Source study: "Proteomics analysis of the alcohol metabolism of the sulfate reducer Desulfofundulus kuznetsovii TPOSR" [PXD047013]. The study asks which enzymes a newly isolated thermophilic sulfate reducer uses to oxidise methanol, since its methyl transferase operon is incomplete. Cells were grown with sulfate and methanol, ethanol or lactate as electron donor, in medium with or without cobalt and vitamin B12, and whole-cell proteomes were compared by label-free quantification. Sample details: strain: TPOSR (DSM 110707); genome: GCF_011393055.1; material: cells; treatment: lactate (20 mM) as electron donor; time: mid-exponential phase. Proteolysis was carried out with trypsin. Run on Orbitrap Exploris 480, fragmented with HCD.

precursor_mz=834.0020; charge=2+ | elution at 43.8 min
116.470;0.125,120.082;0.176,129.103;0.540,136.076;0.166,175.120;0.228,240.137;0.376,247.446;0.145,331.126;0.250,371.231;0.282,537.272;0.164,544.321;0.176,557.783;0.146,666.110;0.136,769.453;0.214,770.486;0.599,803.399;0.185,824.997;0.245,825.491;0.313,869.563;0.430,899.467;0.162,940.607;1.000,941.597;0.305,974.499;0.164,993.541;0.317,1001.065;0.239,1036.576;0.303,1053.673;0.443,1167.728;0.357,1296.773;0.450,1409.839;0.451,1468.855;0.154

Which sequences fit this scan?
EKLENLAVLLQGALR
Reliability: confident
Other candidates: none

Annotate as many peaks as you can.
- y1, 175.120
- y5, 544.321
- y7, 770.486
- y8, 869.563
- y9, 940.607
- y10, 1053.673
- y11, 1167.728
- y12, 1296.773
- y13, 1409.839
- b3, 371.231
- b2-H2O, 240.137
- precursor-H2O(2+), 824.997
- precursor-NH3(2+), 825.491

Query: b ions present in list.
b3.

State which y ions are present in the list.
y1, y5, y7, y8, y9, y10, y11, y12 and y13.